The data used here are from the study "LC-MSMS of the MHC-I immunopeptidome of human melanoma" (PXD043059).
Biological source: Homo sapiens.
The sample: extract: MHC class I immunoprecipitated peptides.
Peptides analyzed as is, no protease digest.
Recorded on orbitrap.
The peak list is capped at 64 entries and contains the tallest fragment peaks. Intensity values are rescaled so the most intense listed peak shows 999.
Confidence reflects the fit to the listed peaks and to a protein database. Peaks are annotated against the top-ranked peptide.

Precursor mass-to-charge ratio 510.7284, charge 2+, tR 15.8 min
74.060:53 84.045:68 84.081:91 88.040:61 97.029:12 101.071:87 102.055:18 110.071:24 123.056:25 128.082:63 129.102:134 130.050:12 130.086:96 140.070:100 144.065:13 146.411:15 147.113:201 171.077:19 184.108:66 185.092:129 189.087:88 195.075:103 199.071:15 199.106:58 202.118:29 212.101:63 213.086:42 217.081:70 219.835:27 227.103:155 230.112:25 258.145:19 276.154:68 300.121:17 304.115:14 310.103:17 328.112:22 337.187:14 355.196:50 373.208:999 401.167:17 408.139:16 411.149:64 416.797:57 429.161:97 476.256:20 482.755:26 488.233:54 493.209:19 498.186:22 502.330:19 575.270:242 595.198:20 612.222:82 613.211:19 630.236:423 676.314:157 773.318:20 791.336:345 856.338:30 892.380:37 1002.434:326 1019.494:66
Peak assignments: 147.113 y1, 276.154 y2, 373.208 y3, 488.233 y4, 575.270 y5, 676.314 y6, 791.336 y7, 892.380 y8, 230.112 b2, 129.102 y1-18, 130.086 y1-17, 258.145 y2-18, 355.196 y3-18, 773.318 y7-18, 212.101 b2-18, 213.086 b2-17, 328.112 b3-17, 429.161 b4-17, 630.236 b6-18, 856.338 b8-18, 101.071 a1, 202.118 a2, 171.077 internal TS-18, 189.087 internal TS, 199.071 internal TD-18, 199.106 internal PE-28, 217.081 internal TD, 227.103 internal PE, 300.121 internal SDP, 304.115 internal DTS, 401.167 internal TSDP, 74.060 imm(T), 84.045 imm(E-18), 84.081 imm(K-17), 88.040 imm(D), 102.055 imm(E)
Potential peptides:
#1 QTDTSDPEK, 99%
Modifications: none | Chemical formula: C40H65N11O20 | Monoisotopic mass: 1019.4407 Da | Precursor error: +1.5 ppm | Explained intensity: 74% | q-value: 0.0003 | Protein match: Ran GTPase-activating protein 1 (RANGAP1, P46060) | Residues: 460-468 | Neutral mass: 1019.442 Da | Residues whose order the peaks leave open: none